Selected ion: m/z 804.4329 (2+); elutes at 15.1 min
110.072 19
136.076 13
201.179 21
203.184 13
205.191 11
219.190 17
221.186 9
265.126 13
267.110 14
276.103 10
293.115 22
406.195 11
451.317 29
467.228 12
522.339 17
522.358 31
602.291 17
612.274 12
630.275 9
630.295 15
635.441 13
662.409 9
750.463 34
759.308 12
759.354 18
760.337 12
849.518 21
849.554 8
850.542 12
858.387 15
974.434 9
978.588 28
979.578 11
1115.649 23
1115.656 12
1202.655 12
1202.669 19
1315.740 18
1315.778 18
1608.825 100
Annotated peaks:
immonium H	110.072
immonium Y	136.076
internal-HE	267.110
b2	293.115
b3	406.195
y1	451.317
internal-ELSH	467.228
y2	522.358
a5	602.291
b5-18	612.274
b5	630.295
y3	635.441
y4	750.463
y5	849.518
b7	858.387
y6	978.588
y7	1115.649
y8	1202.669
y9	1315.740
Peptide matches:
1. YELSHEVDLAK(itraq8) (0.99)
Chemical formula: C65[13C]7H114N17[15N]O23
Explained intensity: 51%
Protein match: Legume lectin domain-containing protein (Ahy_A09g041451, A0A445BCT0)
Stretches of unproven order: Y1-E2

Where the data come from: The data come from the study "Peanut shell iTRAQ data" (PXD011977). The sample was taken from Arachis hypogaea. Recorded for this sample: run type: fraction series; material: shell; extract: high-pH reversed-phase peptide fraction; itraq channels: mixed treatment conditions. The sample was digested using trypsin. Note that the instrument was TripleTOF 5600.